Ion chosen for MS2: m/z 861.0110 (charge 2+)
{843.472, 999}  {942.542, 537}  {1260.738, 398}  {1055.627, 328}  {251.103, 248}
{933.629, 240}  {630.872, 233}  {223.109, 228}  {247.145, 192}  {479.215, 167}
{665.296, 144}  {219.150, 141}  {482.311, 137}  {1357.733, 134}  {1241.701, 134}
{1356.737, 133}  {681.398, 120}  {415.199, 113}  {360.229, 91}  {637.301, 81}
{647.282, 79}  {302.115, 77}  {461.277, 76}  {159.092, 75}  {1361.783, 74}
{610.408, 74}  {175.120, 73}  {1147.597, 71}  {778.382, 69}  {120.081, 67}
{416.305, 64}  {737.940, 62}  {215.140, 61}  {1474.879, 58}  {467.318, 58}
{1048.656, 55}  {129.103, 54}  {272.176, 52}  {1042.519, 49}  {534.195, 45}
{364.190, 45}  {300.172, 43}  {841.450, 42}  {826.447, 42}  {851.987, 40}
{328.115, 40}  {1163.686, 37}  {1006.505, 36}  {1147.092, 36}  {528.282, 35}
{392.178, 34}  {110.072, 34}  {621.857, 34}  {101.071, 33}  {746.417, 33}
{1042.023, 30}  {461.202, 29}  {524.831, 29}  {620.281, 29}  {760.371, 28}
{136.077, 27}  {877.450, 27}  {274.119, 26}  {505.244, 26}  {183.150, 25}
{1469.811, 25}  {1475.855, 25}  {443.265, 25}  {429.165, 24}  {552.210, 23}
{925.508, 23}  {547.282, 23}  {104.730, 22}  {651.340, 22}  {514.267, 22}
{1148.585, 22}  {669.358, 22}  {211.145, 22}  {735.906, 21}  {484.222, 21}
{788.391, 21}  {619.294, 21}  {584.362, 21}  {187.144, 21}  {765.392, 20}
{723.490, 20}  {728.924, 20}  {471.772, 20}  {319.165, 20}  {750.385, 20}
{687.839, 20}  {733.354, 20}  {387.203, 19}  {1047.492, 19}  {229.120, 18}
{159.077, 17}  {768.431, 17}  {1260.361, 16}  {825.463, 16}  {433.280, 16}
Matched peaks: 120.08 is imm. F; 219.15 is a2; 247.15 is b2; 272.18 is y2; 328.12 is internal-PDD; 360.23 is b3; 429.17 is internal-TPDD; 433.28 is a4; 443.27 is b4-H2O; 461.28 is b4; 467.32 is y8++; 482.31 is y4; 524.83 is y9++; 610.41 is y5; 630.87 is y11++; 651.34 is internal-PDDPLL; 681.40 is y12++; 723.49 is y6; 737.94 is y13++; 788.39 is b7; 933.63 is y8; 1048.66 is y9; 1163.69 is y10; 1260.74 is y11; 1361.78 is y12; 1474.88 is y13
Candidates:
  FVLTPDDPLLKPIRP (high, 99%)
PTMs: none; Molecular formula: C82H133N19O21; Calculated mass: 1719.9923 Da; Matched intensity: 31%; Cleavages seen: 10 of 14; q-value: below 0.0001; Order taken from the database: F1-V2, P8-L9, P12-I13, R14-P15

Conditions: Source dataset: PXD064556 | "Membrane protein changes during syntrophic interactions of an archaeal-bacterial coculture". Organisms in this study: Nitratidesulfovibrio vulgaris str. Hildenborough and Methanococcus maripaludis S2. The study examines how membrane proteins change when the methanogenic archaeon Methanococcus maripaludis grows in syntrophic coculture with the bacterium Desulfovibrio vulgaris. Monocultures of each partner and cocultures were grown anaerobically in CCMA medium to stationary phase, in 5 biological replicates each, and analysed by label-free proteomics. Conditions of this sample: material: whole cells; medium: CCMA medium, anaerobic, 37 °C; time: stationary phase. Digestion: trypsin. Instrument used: Orbitrap Exploris 480. Fragmentation used: HCD.